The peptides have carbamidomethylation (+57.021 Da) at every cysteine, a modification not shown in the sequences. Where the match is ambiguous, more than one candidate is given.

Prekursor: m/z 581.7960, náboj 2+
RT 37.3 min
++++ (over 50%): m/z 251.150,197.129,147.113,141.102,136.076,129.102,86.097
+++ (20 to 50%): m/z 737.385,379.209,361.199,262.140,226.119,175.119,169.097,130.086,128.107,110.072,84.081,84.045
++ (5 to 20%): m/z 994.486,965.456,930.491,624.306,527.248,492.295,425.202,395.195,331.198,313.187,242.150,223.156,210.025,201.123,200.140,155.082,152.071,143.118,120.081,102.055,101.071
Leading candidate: (+26)-AAGSGELGVTM(ox)K
Estimated confidence: less likely, 35%
Alternative assignments: nothing close
Ions assigned: {"147.113": "y1+", "395.195": "y3+", "994.486": "y10+", "169.097": "b2+", "226.119": "b3+", "129.102": "y1-H2O+", "130.086": "y1-NH3+", "331.198": "y3-CH4SO+", "930.491": "y10-CH4SO+", "141.102": "a2+", "84.045": "immonium E-H2O", "84.081": "immonium K-NH3", "86.097": "immonium L/I", "102.055": "immonium E"}

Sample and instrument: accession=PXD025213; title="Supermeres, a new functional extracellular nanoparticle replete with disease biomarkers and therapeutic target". This one is from Homo sapiens. The digesting enzyme was trypsin. Spectra from Q Exactive Plus, fragmentation method HCD.